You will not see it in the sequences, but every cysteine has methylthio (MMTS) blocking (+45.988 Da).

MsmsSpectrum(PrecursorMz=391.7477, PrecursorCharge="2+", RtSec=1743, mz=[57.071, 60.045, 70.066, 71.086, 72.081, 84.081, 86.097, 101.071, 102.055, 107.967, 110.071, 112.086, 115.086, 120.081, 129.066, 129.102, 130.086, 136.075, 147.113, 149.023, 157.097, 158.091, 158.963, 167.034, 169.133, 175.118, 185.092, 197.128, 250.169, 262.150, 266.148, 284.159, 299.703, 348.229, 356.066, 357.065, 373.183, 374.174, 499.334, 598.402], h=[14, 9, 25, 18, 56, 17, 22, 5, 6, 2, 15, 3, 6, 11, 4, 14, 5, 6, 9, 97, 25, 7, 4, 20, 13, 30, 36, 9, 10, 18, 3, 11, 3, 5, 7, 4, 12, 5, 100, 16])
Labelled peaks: y1 (175.118) | y4 (499.334) | y4^2+ (250.169) | y5 (598.402) | y5^2+ (299.703) | y6^2+ (348.229) | b2 (185.092) | b3 (284.159) | y1-NH3 (158.091) | b3-H2O (266.148) | a1 (60.045) | a2 (157.097) | internal PV-CO (169.133) | internal PV (197.128) | imm P (70.066) | imm V (72.081) | imm K-NH3 (84.081) | imm R-NH3 (112.086)
Hits:
* SPVPVKR - 98%
PTMs: none | Chemical formula: C35H63N11O9 | Theoretical neutral mass: 781.4810 Da | Mass error: -0.2 ppm | Matched intensity: 55% | Bonds covered: 4 of 6 | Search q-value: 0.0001 | From protein: Eukaryotic translation initiation factor 3 subunit I (TIF34, P40217) | Protein positions: 92-98 | Protein's organism: Saccharomyces cerevisiae

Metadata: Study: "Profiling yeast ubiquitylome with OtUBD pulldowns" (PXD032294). Origin (species): Saccharomyces cerevisiae. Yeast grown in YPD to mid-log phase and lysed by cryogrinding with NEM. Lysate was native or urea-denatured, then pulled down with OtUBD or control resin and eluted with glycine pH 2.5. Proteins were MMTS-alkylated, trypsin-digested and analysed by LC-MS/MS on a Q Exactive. Sample details: material: whole cell lysate, affinity pulldown eluate; medium: YPD; time: mid-exponential phase. Digestion protease: trypsin. Recorded on Q Exactive.